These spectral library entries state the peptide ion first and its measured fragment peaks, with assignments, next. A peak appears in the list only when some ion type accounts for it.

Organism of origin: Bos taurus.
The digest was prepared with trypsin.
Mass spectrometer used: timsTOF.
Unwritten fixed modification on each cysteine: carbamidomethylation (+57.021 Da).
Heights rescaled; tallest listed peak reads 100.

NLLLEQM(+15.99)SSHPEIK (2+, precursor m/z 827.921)
323.20 = 1.79 = b3-H2O
324.19 = 1.72 = b3-NH3
341.22 = 10.42 = b3
389.24 = 1.72 = y3
454.31 = 1.75 = b4
484.28 = 1.64 = internal LLEQ
486.29 = 25.76 = y4
583.34 = 4.70 = b5
711.40 = 2.50 = b6
714.36 = 13.11 = y12^2
818.91 = 2.68 = prec-H2O^2
819.42 = 7.37 = prec-NH3^2
858.45 = 3.21 = b7
880.45 = 2.70 = y8-CH4SO
944.43 = 5.23 = y8
1072.49 = 3.65 = y9
1073.50 = 4.59 = y9+i
1137.54 = 2.48 = y10-CH4SO
1169.53 = 6.70 = b10
1201.54 = 6.26 = y10
1314.63 = 1.86 = y11
1427.71 = 10.25 = y12
1654.84 = 100.00 = prec
Conf.: high, 99%

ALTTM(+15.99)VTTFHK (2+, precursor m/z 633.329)
284.17 = 17.85 = y2
286.18 = 9.59 = b3
317.17 = 17.08 = y5^2
386.18 = 12.95 = internal TFH
431.23 = 12.19 = y3
458.75 = 12.77 = y8-CH4SO^2
481.74 = 10.27 = y8-H2O^2
490.74 = 23.51 = y8^2
516.24 = 40.80 = b5-H2O
541.27 = 51.51 = y9^2
589.30 = 11.42 = y10-NH3^2
597.81 = 9.59 = y10^2
601.33 = 13.92 = prec-CH4SO^2
732.40 = 100.00 = y6
815.44 = 23.51 = y7-CH4SO
879.44 = 17.75 = y7
916.49 = 45.12 = y8-CH4SO
980.48 = 50.49 = y8
1017.53 = 25.81 = y9-CH4SO
1063.53 = 18.81 = y9-H2O
1081.53 = 93.75 = y9
Conf.: high, 99%